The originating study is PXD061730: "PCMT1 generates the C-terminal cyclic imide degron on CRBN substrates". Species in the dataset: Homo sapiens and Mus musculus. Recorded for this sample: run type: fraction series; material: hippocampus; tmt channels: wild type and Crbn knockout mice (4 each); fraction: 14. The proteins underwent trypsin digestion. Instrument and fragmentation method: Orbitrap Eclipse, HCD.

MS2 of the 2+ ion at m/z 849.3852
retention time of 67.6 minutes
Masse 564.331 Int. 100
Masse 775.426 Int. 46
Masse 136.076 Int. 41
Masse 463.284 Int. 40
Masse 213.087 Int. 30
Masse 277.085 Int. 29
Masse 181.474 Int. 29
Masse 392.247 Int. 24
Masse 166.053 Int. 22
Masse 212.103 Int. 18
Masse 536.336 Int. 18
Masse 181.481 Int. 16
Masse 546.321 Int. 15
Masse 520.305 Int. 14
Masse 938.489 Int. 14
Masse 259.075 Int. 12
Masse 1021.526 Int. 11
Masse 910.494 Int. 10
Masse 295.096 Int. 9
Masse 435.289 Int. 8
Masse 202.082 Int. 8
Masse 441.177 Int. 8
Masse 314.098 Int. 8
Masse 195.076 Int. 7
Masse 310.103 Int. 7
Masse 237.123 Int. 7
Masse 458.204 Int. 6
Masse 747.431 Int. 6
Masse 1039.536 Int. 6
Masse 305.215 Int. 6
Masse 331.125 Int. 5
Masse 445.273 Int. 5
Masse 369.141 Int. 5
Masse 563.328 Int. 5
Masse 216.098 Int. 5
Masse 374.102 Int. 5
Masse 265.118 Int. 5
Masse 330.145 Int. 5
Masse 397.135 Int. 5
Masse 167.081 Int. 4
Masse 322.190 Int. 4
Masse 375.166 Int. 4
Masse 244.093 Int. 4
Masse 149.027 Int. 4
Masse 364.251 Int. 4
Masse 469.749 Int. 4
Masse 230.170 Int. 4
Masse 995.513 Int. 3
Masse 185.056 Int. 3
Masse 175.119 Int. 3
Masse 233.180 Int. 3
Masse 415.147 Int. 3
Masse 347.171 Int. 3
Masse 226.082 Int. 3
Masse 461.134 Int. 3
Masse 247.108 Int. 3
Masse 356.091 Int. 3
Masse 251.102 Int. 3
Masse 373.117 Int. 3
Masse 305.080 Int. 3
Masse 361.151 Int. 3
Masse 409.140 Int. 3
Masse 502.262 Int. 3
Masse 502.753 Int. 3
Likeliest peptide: [TMTpro]-SATPNYTYSNEM[Oxidation] [very high, 99%]
Molecular formula: C66[13C]7H109N15[15N]2O27S
Calculated monoisotopic mass: 1696.7575 Da
Backbone bonds with an ion: 9 of 11
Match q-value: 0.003
Observed mass: 1696.756 Da
Specificity: one end was not made by the enzyme
Residues the ladder does not order: P4-N5, Y8-S9
Identified fragments:
Masse 564.331 Int. 100 b(3)
Masse 775.426 Int. 46 b(5)
Masse 136.076 Int. 41 immonium Y
Masse 463.284 Int. 40 b(2)
Masse 213.087 Int. 30 ?
Masse 277.085 Int. 29 y(2)-H2O
Masse 181.474 Int. 29 ?
Masse 392.247 Int. 24 b(1)
Masse 166.053 Int. 22 y(1)
Masse 212.103 Int. 18 internal-PN
Masse 536.336 Int. 18 a(3)
Masse 181.481 Int. 16 ?
Masse 546.321 Int. 15 b(3)-H2O
Masse 520.305 Int. 14 ?
Masse 938.489 Int. 14 b(6)
Masse 259.075 Int. 12 ?
Masse 1021.526 Int. 11 b(7)-H2O
Masse 910.494 Int. 10 a(6)
Masse 295.096 Int. 9 y(2)
Masse 435.289 Int. 8 a(2)
Masse 202.082 Int. 8 internal-SN
Masse 441.177 Int. 8 ?
Masse 314.098 Int. 8 ?
Masse 195.076 Int. 7 ?
Masse 310.103 Int. 7 ?
Masse 237.123 Int. 7 internal-YT-CO
Masse 458.204 Int. 6 ?
Masse 747.431 Int. 6 a(5)
Masse 1039.536 Int. 6 b(7)
Masse 305.215 Int. 6 cleaved tag
Masse 331.125 Int. 5 internal-SNE
Masse 445.273 Int. 5 b(2)-H2O
Masse 369.141 Int. 5 ?
Masse 563.328 Int. 5 ?
Masse 216.098 Int. 5 internal-NE-CO
Masse 374.102 Int. 5 ?
Masse 265.118 Int. 5 internal-YT
Masse 330.145 Int. 5 ?
Masse 397.135 Int. 5 ?
Masse 167.081 Int. 4 ?
Masse 322.190 Int. 4 ?
Masse 375.166 Int. 4 internal-PNY
Masse 244.093 Int. 4 internal-NE
Masse 149.027 Int. 4 ?
Masse 364.251 Int. 4 a(1)
Masse 469.749 Int. 4 ?
Masse 230.170 Int. 4 ?
Masse 995.513 Int. 3 ?
Masse 185.056 Int. 3 ?
Masse 175.119 Int. 3 ?
Masse 233.180 Int. 3 ?
Masse 415.147 Int. 3 ?
Masse 347.171 Int. 3 ?
Masse 226.082 Int. 3 internal-NE-H2O
Masse 461.134 Int. 3 ?
Masse 247.108 Int. 3 internal-YT-H2O
Masse 356.091 Int. 3 ?
Masse 251.102 Int. 3 internal-YS
Masse 373.117 Int. 3 ?
Masse 305.080 Int. 3 ?
Masse 361.151 Int. 3 ?
Masse 409.140 Int. 3 y(3)
Masse 502.262 Int. 3 ?
Masse 502.753 Int. 3 ?